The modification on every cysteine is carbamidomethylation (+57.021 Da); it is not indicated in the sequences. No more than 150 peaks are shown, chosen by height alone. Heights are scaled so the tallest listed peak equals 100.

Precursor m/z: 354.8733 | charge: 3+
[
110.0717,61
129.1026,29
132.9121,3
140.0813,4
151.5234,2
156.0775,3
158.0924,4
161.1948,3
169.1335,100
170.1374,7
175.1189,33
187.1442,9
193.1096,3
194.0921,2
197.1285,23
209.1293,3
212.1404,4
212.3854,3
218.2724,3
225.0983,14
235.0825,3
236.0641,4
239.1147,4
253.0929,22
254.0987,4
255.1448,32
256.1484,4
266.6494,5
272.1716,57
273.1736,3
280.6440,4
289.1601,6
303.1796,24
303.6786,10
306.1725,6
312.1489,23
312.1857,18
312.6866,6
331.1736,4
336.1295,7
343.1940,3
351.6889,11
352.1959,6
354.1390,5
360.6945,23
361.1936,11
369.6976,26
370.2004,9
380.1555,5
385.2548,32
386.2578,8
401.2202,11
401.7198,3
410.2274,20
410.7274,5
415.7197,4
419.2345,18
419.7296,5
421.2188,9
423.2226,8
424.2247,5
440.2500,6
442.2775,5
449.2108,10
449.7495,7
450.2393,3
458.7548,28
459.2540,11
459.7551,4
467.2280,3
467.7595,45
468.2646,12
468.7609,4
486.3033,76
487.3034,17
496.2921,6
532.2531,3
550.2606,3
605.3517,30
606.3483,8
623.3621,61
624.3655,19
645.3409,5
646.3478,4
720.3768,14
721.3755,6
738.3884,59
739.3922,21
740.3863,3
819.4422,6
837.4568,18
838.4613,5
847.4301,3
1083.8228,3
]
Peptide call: KPVDHTLPR
Confidence: high, 99%
Alternative assignments: -
Elemental formula: C47H79N15O13
Monoisotopic mass: 1061.5982 Da
Mass error: -0.1 ppm
Explained intensity: 83%
Measured neutral mass: 1061.598 Da
Identified fragments: 110.0717 = H immonium | 158.0924 = y(1)-NH3 | 169.1335 = int PV-CO | 170.1374 = int PV-CO iso1 | 175.1189 = y(1) | 197.1285 = int PV | 209.1293 = b(2)-NH3 | 225.0983 = int DH-CO | 239.1147 = int HT | 253.0929 = int DH | 254.0987 = int DH iso1 | 255.1448 = y(2)-NH3 | 256.1484 = y(2)-NH3 iso1 | 272.1716 = y(2) | 273.1736 = y(2) iso1 | 280.6440 = b(5)-NH3 2+ | 289.1601 = b(5) 2+ | 303.1796 = y(5)-H2O 2+ | 303.6786 = y(5)-H2O 2+ iso1 | 312.1857 = y(5) 2+ | 312.6866 = y(5) 2+ iso1 | 336.1295 = int DHT-H2O | 352.1959 = int HTL | 354.1390 = int DHT | 360.6945 = y(6)-H2O 2+ | 361.1936 = y(6)-H2O 2+ iso1 | 369.6976 = y(6) 2+ | 370.2004 = y(6) 2+ iso1 | 385.2548 = y(3) | 386.2578 = y(3) iso1 | 410.2274 = y(7)-H2O 2+ | 410.7274 = y(7)-H2O 2+ iso1 | 419.2345 = y(7) 2+ | 423.2226 = b(4)-NH3 | 424.2247 = b(4)-NH3 iso1 | 440.2500 = b(4) | 449.2108 = int PVDH | 458.7548 = y(8)-H2O 2+ | 459.2540 = y(8)-H2O 2+ iso1 | 459.7551 = y(8)-H2O 2+ iso2 | 467.2280 = int DHTL | 467.7595 = y(8) 2+ | 468.2646 = y(8) 2+ iso1 | 486.3033 = y(4) | 487.3034 = y(4) iso1 | 550.2606 = int PVDHT | 605.3517 = y(5)-H2O | 623.3621 = y(5) | 624.3655 = y(5) iso1 | 720.3768 = y(6)-H2O | 721.3755 = y(6)-H2O iso1 | 738.3884 = y(6) | 739.3922 = y(6) iso1 | 819.4422 = y(7)-H2O | 837.4568 = y(7) | 838.4613 = y(7) iso1

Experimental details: Enzyme: trypsin. Spectra from Q Exactive HF, fragmentation method HCD.